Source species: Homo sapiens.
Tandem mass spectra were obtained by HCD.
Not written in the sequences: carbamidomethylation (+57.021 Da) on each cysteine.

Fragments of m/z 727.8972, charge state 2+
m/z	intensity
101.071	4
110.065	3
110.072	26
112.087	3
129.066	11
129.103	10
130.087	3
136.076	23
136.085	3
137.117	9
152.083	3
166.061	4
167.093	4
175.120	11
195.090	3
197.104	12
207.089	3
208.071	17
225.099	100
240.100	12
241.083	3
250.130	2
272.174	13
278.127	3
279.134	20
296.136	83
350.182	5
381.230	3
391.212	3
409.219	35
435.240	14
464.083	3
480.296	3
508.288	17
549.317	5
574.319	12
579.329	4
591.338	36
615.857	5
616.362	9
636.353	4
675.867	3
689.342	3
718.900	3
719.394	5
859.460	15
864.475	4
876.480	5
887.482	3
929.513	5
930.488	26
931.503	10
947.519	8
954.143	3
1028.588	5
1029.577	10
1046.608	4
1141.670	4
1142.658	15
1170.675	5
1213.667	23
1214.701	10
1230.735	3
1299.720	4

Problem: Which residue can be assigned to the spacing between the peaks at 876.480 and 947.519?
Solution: That is a gap of 71.039, so it matches alanine (A) (residue mass 71.037).

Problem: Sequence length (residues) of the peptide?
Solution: 13 residues in total.

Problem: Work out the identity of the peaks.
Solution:
y1 +R 175.12
y2 +P 272.17
y3 +Y 435.24
y4 +R 591.34
y7 +GID 876.48
y8 +A 947.52
y11^2 +ALV 615.86
b2 +SH 225.10
b3 +A 296.14
b4 +L 409.22
b5 +V 508.29
b6 +A 579.33
b7 +G 636.35
b9 +ID 864.48
y4-17 574.32
y5-17 689.34
y7-17 859.46
y8-18 929.51
y8-17 930.49
y9-18 1028.59
y10-18 1141.67
y10-17 1142.66
y11-17 1213.67
y12-17^2 675.87
b2-18 207.09
b3-18 278.13
b4-18 391.21
a2 197.10
a5 480.30
precursor-18^2 718.90
precursor-17^2 719.39
int(AG-28) 101.07
int(AG) 129.07
imm(H) 110.07
imm(R-17) 112.09
imm(Y) 136.08

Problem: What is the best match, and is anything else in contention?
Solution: SHALVAGIDRYPR
Posterior probability: 0.99
Next best: none